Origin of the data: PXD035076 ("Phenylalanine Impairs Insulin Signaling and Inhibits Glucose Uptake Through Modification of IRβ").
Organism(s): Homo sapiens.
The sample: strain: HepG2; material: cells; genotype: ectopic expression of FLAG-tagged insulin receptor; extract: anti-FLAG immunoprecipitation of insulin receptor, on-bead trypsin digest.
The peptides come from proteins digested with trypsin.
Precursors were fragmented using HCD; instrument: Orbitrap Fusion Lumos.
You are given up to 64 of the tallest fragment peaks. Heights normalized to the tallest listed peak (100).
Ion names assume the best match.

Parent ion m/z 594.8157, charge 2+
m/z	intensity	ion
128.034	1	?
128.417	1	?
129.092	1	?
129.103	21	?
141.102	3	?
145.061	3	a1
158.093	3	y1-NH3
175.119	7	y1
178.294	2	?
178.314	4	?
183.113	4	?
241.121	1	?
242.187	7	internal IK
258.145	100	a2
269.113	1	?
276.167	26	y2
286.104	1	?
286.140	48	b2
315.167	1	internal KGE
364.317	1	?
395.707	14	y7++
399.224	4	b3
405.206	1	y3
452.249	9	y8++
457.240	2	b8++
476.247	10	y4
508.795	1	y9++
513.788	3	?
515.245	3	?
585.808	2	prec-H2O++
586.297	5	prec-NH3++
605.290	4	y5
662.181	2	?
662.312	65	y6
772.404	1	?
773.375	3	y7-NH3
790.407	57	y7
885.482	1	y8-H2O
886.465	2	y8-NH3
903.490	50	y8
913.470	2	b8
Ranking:
1. D[Carbamidomethyl]IIKGEAETR 0.75
2. [Carbamidomethyl]-DIIKGEAETR 0.10
Species: Homo sapiens; Observed mass: 1187.617 Da